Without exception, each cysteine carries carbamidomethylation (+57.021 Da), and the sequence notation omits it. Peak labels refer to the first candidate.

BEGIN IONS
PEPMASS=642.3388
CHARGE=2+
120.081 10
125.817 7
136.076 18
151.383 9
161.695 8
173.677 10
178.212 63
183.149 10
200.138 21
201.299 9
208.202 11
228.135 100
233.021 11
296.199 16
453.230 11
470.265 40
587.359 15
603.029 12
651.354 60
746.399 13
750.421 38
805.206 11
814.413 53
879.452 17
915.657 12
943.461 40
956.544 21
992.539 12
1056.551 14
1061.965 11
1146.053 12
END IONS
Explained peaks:
228.135,b2
651.354,y5
814.413,y6
943.461,y7
470.265,b4
750.421,y6-CH4SO
200.138,a2
136.076,Y immonium
587.359,y5-CH4SO
1056.551,y8
453.230,b4-NH3
120.081,F immonium
Sequence: LNIEYPM[+15.9949]IFK
Confidence in the match: 90%
Alternatives: -
Calculated mass: 1282.6631 Da; Error: -0.1 ppm; Bonds covered: 4 of 9; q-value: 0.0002; Order taken from the database: L1-N2, P6-K10

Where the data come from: The study covers Spodoptera frugiperda and Trichoplusia ni. Enzymatic digestion was performed using trypsin. Where isotope peaks gave a fragment's charge, it was converted to its singly charged m/z.